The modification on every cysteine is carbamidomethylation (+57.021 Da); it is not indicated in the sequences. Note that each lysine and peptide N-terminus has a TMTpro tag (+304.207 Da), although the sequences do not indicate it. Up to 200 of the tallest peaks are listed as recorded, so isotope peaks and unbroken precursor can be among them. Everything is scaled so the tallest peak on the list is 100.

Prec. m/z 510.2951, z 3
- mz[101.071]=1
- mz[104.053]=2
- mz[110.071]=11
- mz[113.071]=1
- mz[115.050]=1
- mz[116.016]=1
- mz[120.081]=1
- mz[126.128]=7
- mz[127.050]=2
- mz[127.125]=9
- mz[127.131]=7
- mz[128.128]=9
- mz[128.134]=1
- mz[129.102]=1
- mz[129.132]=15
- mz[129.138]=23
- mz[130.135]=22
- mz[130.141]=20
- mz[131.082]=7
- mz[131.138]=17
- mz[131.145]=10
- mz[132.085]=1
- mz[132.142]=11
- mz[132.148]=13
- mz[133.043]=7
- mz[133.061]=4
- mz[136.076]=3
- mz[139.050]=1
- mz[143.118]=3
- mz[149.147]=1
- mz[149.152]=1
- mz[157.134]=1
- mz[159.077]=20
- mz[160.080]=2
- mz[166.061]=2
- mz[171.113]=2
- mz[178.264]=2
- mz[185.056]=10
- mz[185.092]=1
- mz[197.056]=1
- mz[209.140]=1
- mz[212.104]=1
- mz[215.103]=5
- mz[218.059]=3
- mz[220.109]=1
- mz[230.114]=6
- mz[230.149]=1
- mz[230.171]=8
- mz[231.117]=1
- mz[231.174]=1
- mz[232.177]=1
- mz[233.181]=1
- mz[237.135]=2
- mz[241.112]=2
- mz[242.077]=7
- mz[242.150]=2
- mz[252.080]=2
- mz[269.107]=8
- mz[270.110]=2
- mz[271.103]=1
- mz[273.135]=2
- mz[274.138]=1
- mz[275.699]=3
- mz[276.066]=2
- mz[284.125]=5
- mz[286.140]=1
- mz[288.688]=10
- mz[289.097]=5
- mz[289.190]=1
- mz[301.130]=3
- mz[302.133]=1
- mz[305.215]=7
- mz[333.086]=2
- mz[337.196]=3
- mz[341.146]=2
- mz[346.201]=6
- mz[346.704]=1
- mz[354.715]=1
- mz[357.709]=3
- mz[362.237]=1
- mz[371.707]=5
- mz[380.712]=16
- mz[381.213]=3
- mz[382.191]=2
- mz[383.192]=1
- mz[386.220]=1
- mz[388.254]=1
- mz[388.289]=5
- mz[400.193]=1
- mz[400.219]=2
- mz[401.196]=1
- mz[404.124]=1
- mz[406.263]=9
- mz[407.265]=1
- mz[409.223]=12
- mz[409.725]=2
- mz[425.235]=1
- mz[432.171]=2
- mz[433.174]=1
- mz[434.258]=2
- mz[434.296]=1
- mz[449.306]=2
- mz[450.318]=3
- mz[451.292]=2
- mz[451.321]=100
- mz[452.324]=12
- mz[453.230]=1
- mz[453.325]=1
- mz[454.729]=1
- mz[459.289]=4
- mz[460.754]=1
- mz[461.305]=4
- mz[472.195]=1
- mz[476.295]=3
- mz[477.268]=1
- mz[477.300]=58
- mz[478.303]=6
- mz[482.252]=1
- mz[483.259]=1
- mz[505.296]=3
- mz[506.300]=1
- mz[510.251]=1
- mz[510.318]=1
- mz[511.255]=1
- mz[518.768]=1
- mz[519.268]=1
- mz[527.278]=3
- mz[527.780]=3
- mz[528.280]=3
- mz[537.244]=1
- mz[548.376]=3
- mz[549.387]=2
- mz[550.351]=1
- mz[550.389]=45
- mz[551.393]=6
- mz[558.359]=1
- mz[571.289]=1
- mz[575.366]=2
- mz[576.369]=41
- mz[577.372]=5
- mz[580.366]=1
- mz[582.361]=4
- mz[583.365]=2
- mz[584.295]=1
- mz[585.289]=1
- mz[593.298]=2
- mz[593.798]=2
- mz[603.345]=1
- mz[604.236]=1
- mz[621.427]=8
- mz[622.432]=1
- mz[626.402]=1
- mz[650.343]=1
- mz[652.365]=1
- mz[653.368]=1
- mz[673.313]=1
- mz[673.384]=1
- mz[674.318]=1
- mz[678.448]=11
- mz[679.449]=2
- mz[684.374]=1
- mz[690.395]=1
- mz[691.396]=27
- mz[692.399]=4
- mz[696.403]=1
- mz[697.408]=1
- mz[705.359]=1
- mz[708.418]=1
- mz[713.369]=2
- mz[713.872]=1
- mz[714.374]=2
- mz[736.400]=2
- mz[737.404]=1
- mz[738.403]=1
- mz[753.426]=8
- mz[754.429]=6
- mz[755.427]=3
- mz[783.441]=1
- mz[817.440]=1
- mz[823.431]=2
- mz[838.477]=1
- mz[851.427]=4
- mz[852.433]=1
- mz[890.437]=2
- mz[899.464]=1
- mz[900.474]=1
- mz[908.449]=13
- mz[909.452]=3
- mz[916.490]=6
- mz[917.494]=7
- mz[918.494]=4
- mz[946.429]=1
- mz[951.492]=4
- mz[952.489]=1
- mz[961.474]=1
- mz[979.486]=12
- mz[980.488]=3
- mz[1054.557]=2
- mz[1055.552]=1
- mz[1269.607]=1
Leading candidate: TAVDCGAVK (confidence 0.99)
Modifications: only the fixed ones | Elemental formula: C53[13C]14H115N13[15N]4O20S | Calculated mass: 1527.8576 Da | Precursor error: +3.8 ppm | Explained intensity: 63% | Bond coverage: 8 of 8 | Source protein: Prosaposin (Psap, Q61207) | Residues: 38-46 | Order not shown by the fragments: none
Fragment assignments: 451.321 -> y1+, 477.300 -> b2+, 550.389 -> y2+, 576.369 -> b3+, 691.396 -> b4+, 129.138 -> tag reporter, 130.135 -> tag reporter, 130.141 -> tag reporter, 131.138 -> tag reporter, 129.132 -> tag reporter, 132.148 -> tag reporter, 908.449 -> b6+, 452.324 -> y1+ M+1, 979.486 -> b7+, 678.448 -> y4+, 132.142 -> tag reporter, 131.145 -> tag reporter, 127.125 -> tag reporter, 406.263 -> b1+, 128.128 -> tag reporter, 621.427 -> y3+, 126.128 -> tag reporter, 305.215 -> whole tag, 133.043 -> C(cam) immonium, 127.131 -> tag reporter, 478.303 -> b2+ M+1, 551.393 -> y2+ M+1, 577.372 -> b3+ M+1, 215.103 -> int(VD), 289.097 -> int(CGA), 459.289 -> b2-H2O+, 692.399 -> b4+ M+1, 951.492 -> a7+, 851.427 -> b5+, 909.452 -> b6+ M+1, 548.376 -> a3+, 980.488 -> b7+ M+1, 275.699 -> y2++, 143.118 -> int(AV-CO), 218.059 -> int(CG), 333.086 -> int(DCG), 823.431 -> a5+, 276.066 -> int(DC), 171.113 -> int(AV), 449.306 -> a2+, 679.449 -> y4+ M+1, 890.437 -> b6-H2O+, 286.140 -> int(AVD), 673.384 -> b4-H2O+, 404.124 -> int(DCGA), 128.134 -> tag reporter, 961.474 -> b7-H2O+, 453.325 -> y1+ M+2, 434.296 -> y1-NH3+, 838.477 -> y5+, 407.265 -> b1+ M+1, 952.489 -> a7+ M+1, 622.432 -> y3+ M+1, 558.359 -> b3-H2O+, 852.433 -> b5+ M+1

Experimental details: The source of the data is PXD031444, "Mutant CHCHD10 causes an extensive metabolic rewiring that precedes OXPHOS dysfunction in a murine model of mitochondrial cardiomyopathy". Taxonomy: Mus musculus. Sample conditions: material: heart. The sample was digested using trypsin. The fragmentation method was HCD, and the measurements were made on Orbitrap Fusion Lumos.